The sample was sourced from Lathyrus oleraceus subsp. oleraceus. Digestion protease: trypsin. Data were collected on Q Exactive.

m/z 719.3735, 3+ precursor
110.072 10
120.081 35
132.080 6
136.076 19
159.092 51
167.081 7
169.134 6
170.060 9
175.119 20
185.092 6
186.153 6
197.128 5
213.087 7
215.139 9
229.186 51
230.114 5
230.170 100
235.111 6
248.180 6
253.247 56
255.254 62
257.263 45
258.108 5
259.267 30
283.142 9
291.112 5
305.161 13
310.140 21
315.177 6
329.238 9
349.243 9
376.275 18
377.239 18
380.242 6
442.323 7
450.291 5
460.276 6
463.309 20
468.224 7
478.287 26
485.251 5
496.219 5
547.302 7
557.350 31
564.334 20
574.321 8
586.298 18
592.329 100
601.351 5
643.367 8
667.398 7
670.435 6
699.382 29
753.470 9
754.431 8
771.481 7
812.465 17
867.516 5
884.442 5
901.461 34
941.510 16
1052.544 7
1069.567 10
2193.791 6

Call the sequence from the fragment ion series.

Precursor m/z 719.3735 at 3+ works out to 2155.099 Da neutral mass.

Take water plus a proton (19.018) as the start and read the y series from the C-terminus:
y1 175.119: +156.101 = R
y3 485.251: +310.132 = a mass that would fit F + Y
y4 586.298: +101.047 = T
y5 699.382: +113.084 = L/I
y6 812.465: +113.083 = L/I
y7 941.510: +129.045 = E
y8 1069.567: +128.057 = Q
Last y ion to whole peptide (MH+): 1086.54 = an unread stretch

The b series is read from the N-terminus and starts from a proton (1.007):
b1 377.239: +376.232 = F with the terminal +229.16
b2 478.287: +101.048 = T
b3 592.329: +114.042 = N
b? 901.461: +309.132 = an unread stretch

Joining the ladders at b 901.461 and y 1069.567: 186.09 = W

These singly charged ions give only part of the sequence: [+229.1629]-FTN<309.132>WQELLT<310.132>R. L = Leu or Ile.

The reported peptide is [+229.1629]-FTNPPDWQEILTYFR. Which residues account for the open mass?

309.132: PPD, 309.132 by calculation
310.132: YF, 310.132 by calculation
Whole peptide: calculated 2155.094 Da, measured 2155.099.

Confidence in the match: 0.99
Assignments: 175.12: y1; 485.25: y3; 586.30: y4; 699.38: y5; 812.47: y6; 941.51: y7; 1069.57: y8; 377.24: b1; 478.29: b2; 592.33: b3; 901.46: b6; 305.16: y2-NH3; 468.22: y3-NH3; 1052.54: y8-NH3; 460.28: b2-H2O; 574.32: b3-H2O; 884.44: b6-NH3; 349.24: a1; 450.29: a2; 564.33: a3; 185.09: PD-CO internal; 197.13: LT-H2O internal; 213.09: PD internal; 215.14: LT internal; 230.11: QE-CO internal; 258.11: QE internal; 310.14: PPD internal; 496.22: PPDW internal; 120.08: immonium F; 136.08: immonium Y; 159.09: immonium W; 230.17: whole tag